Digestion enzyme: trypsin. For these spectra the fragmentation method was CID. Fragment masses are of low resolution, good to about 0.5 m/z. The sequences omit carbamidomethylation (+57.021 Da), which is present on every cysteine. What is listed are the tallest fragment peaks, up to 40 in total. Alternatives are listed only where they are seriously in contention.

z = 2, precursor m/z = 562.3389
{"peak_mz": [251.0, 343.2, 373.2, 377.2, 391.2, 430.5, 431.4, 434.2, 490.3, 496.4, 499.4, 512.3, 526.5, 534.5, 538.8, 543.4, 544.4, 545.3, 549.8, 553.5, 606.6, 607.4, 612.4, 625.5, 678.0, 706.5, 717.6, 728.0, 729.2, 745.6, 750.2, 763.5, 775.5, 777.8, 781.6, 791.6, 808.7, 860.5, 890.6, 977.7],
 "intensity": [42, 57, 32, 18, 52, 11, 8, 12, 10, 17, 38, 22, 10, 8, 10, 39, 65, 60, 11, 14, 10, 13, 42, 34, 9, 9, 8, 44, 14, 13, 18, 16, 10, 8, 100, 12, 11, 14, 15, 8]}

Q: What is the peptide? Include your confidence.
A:
  TTLPVIGVPVQ - firm

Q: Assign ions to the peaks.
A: 343.2 [y3+], 499.4 [y5+], 512.3 [b5+], 553.5 [precursor-H2O++], 607.4 [b6-H2O+], 612.4 [y6+], 625.5 [b6+], 763.5 [b8-H2O+], 781.6 [b8+], 791.6 [y8-NH3+], 808.7 [y8+], 860.5 [b9-H2O+], 977.7 [b10+]

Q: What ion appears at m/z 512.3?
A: m/z 512.3, ion b5+, the first 5 residues (TTLPV), charge 1+.